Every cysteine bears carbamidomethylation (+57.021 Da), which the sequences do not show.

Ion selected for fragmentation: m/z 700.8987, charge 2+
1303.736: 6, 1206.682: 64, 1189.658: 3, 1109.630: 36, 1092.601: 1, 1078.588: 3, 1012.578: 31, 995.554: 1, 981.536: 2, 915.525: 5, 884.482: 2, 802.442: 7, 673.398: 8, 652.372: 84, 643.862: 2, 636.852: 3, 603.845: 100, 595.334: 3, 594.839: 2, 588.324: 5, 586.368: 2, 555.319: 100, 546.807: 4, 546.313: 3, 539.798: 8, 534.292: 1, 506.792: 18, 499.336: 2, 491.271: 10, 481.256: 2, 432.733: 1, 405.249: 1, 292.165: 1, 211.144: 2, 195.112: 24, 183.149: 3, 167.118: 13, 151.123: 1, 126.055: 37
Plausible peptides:
1) PPPPPLESSPRVK: almost certain, 99%
Modified residues: none; Formula: C64H105N17O18; Monoisotopic mass: 1399.7823 Da; Precursor error: +0.4 ppm; Share of listed intensity explained: 88%; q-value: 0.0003; Measured neutral mass: 1399.783 Da; Termini: one end was not made by the enzyme; Order not fixed by the main ion series: P10-K13
Marked peaks: a2+ = 167.118 | int. PL-CO = 183.149 | b2+ = 195.112 | int. PL = 211.144 | b3+ = 292.165 | int. PPPL = 405.249 | y4+ = 499.336 | y9++ = 506.792 | int. PPPLE = 534.292 | y10-H2O++ = 546.313 | y10-NH3++ = 546.807 | y10++ = 555.319 | y5+ = 586.368 | y11-H2O++ = 594.839 | y11-NH3++ = 595.334 | y11++ = 603.845 | y12-NH3++ = 643.862 | y12++ = 652.372 | y6+ = 673.398 | y7+ = 802.442 | y8+ = 915.525 | y9-NH3+ = 995.554 | y9+ = 1012.578 | y10-NH3+ = 1092.601 | y10+ = 1109.630 | y11-NH3+ = 1189.658 | y11+ = 1206.682 | y12+ = 1303.736

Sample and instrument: The protein sample was treated with trypsin for digestion. Setup: Orbitrap Exploris 480, HCD.